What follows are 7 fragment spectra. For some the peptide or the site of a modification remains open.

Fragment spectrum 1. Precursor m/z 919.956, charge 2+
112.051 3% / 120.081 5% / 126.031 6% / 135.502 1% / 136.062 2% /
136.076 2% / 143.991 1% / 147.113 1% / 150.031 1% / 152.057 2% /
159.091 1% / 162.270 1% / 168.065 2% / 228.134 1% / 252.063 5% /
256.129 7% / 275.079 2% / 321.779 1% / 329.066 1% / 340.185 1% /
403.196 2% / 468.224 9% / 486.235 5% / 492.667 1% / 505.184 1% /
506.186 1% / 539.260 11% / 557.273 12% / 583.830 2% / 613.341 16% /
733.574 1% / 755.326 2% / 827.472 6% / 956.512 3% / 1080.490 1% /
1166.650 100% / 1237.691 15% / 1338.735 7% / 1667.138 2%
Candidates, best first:
#1 S[Phospho]SVFTAPLETLPVNQR, toss-up
#2 SS[Phospho]VFTAPLETLPVNQR, toss-up
The doubt is over which residue is modified.
Precursor neutral mass: 1837.897 Da
Annotated peaks (best match): imm. F 120.081, b3-H3PO4 256.129, int PLE 340.185, b4-H3PO4 403.196, y10(2+) 583.830, y5 613.341, y7 827.472, y8 956.512, y10 1166.650, y11 1237.691, y12 1338.735

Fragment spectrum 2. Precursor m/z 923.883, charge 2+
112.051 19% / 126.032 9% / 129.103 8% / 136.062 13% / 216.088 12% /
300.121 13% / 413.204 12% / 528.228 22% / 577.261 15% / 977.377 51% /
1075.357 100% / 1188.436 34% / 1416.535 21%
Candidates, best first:
#1 ESTIDLISDDT[Phospho]SDEAR, toss-up
#2 ESTIDLIS[Phospho]DDTSDEAR, long shot
#3 ESTIDLISDDTS[Phospho]DEAR, long shot
The doubt is over which residue is modified.
Precursor neutral mass: 1845.751 Da
Annotated peaks (best match): b3-H2O 300.121, b4-H2O 413.204, b5-H2O 528.228, y5 577.261, y9-H3PO4 977.377, y9 1075.357, y10 1188.436, y12 1416.535

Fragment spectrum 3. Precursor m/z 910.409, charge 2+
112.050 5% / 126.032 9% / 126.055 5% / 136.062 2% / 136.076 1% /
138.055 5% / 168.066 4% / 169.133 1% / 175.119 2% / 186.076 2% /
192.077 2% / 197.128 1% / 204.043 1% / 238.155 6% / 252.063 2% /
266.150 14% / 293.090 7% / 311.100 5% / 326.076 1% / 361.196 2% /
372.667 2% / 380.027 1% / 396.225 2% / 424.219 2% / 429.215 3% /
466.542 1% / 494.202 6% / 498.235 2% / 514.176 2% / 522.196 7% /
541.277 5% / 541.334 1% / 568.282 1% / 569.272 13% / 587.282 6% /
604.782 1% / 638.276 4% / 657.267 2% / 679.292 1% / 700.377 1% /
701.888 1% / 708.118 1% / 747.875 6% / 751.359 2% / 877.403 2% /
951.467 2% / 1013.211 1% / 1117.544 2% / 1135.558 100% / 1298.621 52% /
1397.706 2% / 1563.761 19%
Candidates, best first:
#1 ASS[Phospho]PVYPSSIISSSSDR, very likely
#2 AS[Phospho]SPVYPSSIISSSSDR, long shot
The doubt is over which residue is modified.
Formula: C73H119N20O32P
Precursor neutral mass: 1818.803 Da
Annotated peaks (best match): imm. Y 136.076, int PV-CO 169.133, y1 175.119, int PV 197.128, b3 326.076, b5-H3PO4 424.219, a5 494.202, b5 522.196, y11(2+) 568.282, b6-H3PO4 587.282, y6 638.276, y14(2+) 747.875, y7 751.359, y9 951.467, y11-H2O 1117.544, y11 1135.558, y12 1298.621, y15-H3PO4 1563.761

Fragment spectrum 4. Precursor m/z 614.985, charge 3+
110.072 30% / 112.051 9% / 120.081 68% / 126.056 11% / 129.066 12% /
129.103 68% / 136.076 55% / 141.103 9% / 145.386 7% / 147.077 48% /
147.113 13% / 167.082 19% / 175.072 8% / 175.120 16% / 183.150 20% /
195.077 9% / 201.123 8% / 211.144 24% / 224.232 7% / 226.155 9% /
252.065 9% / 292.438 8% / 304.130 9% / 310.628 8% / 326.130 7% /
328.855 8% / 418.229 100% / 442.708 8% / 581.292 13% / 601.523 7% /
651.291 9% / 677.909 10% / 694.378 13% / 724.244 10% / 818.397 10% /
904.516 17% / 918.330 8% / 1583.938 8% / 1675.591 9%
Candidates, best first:
#1 SSFS[Phospho]PPKKPLLYPSSK, likely
#2 SS[Phospho]FSPPKKPLLYPSSK, long shot
The doubt is over which residue is modified.
Precursor neutral mass: 1841.933 Da
Annotated peaks (best match): imm. F 120.081, y1-H2O 129.103, imm. Y 136.076, a2 147.077, y1 147.113, b2 175.072, int PL-CO 183.150, int PL 211.144, int PK 226.155, b3-H2O 304.130, y4 418.229, y5 581.292, y12(2+) 677.909, y6 694.378, y8 904.516

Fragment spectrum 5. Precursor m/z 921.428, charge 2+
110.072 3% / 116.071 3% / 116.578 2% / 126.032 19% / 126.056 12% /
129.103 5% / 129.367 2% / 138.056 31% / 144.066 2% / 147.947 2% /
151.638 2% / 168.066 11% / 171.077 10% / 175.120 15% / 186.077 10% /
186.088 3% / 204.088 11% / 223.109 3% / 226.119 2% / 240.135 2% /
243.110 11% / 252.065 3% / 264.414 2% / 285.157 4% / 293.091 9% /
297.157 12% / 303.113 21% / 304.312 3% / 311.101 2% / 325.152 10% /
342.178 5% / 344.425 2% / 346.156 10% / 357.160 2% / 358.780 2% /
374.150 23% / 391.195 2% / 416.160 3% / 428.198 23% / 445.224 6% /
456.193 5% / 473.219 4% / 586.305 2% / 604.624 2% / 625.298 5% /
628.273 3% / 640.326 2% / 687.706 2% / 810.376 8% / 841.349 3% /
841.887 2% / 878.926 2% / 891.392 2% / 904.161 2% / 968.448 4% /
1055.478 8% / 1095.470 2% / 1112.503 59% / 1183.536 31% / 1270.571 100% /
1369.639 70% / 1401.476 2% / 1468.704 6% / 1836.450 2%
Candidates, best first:
#1 MGNAVVSAGSSAGQSFSER, near certain
Formula: C74H120N24O29S
Precursor neutral mass: 1840.841 Da
Annotated peaks: y1 175.120, int NA 186.088, int GNA 243.110, int NAV 285.157, b3 303.113, int GNAV 342.178, a4 346.156, b4 374.150, y3 391.195, a5 445.224, b5-NH3 456.193, b5 473.219, y5 625.298, y7 810.376, y9 968.448, y10 1055.478, y11-NH3 1095.470, y11 1112.503, y12 1183.536, y13 1270.571, y14 1369.639, y15 1468.704

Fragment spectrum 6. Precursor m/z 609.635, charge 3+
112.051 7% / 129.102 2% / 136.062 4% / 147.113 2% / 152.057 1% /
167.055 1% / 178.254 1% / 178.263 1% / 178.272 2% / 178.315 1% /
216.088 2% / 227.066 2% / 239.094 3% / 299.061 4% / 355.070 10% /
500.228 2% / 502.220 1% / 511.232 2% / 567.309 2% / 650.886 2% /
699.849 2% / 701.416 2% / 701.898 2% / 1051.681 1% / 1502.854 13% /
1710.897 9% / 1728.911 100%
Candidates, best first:
#1 [Acetyl]-S[Phospho]DTTSKRDELIQLAK, likely
#2 [Acetyl]-SDT[Phospho]TSKRDELIQLAK, long shot
The doubt is over which residue is modified.
Precursor neutral mass: 1825.883 Da
Annotated peaks (best match): y1-H2O 129.102, y1 147.113, b2-H3PO4 227.066, y11(2+) 650.886, b12-H3PO4(2+) 699.849, y12(2+) 701.416, y13 1502.854

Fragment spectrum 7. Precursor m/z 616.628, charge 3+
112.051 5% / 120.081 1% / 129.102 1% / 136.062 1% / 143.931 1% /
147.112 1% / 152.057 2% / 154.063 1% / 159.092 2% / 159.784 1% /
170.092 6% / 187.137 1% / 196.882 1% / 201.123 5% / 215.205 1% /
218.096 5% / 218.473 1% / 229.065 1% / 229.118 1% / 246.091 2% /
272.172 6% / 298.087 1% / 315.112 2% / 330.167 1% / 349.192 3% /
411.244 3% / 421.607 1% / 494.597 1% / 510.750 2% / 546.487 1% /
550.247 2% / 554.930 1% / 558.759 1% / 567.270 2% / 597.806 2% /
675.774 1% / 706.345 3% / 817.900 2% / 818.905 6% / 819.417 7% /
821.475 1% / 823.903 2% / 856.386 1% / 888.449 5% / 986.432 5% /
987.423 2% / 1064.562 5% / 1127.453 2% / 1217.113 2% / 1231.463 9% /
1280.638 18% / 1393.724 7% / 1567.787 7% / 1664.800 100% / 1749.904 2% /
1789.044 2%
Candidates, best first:
#1 LSS[Phospho]SISEQDFFVRPR, likely
#2 LSSS[Phospho]ISEQDFFVRPR, long shot
#3 LS[Phospho]SSISEQDFFVRPR, long shot
The doubt is over which residue is modified.
Precursor neutral mass: 1846.862 Da
Annotated peaks (best match): imm. F 120.081, b2 201.123, y2 272.172, int ISE 330.167, y6(2+) 411.244, y14-H3PO4(2+) 818.905, y14-H3PO4(2+) M+1 819.417, y6 821.475, y8 1064.562, y10 1280.638, y11 1393.724

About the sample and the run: Species of origin: Exaiptasia diaphana. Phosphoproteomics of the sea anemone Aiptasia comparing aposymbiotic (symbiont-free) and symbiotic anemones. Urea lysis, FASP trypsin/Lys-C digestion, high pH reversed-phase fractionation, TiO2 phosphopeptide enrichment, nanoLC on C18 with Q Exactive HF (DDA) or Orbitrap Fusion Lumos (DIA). Recorded for this sample: material: whole anemones; extract: TiO2 phosphopeptide enrichment after high pH fractionation. Proteins were proteolysed with trypsin. These are deconvoluted peaks, so an ion of higher charge, the precursor included, can appear at its 1+ m/z.